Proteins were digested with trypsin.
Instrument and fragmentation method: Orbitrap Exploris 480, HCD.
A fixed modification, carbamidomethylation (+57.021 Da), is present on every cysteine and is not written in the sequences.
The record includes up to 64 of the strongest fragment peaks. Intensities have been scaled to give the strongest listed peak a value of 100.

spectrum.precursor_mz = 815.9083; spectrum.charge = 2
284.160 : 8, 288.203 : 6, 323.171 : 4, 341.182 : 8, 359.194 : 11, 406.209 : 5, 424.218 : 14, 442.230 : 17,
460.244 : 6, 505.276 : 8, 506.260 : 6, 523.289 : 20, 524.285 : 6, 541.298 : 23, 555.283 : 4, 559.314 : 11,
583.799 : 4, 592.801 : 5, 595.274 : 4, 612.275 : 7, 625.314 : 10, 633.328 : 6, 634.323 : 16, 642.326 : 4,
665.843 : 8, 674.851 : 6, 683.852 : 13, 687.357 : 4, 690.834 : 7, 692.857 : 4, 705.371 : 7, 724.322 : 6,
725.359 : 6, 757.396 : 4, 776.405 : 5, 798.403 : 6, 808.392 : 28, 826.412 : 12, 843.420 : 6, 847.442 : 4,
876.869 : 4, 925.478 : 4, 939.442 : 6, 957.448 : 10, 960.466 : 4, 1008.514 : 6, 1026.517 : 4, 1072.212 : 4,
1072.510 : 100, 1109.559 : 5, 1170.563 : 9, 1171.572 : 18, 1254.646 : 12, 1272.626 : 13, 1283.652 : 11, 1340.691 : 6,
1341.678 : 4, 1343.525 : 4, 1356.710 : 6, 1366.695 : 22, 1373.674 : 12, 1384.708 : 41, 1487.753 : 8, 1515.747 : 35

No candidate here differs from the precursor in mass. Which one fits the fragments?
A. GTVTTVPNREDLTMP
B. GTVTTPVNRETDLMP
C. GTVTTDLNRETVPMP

Option A. Matched ions (b and y): 13 for A, 8 for B and 8 for C.

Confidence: very high
Matched peaks:
1072.510 → y9
1384.708 → b13
1515.747 → b14
541.298 → b6-H2O
1366.695 → b13-H2O
1171.572 → y10
442.230 → b5-H2O
683.852 → b13-H2O²⁺
1272.626 → y11
1373.674 → y12
559.314 → b6
1283.652 → b12
359.194 → b4
957.448 → y8-H2O
1170.563 → b11
341.182 → b4-H2O
1487.753 → a14
612.275 → internal PNRED
725.359 → internal PNREDL
1356.710 → a13
843.420 → y7-H2O
633.328 → b12-H2O²⁺
460.244 → b5
642.326 → b12²⁺
692.857 → b13²⁺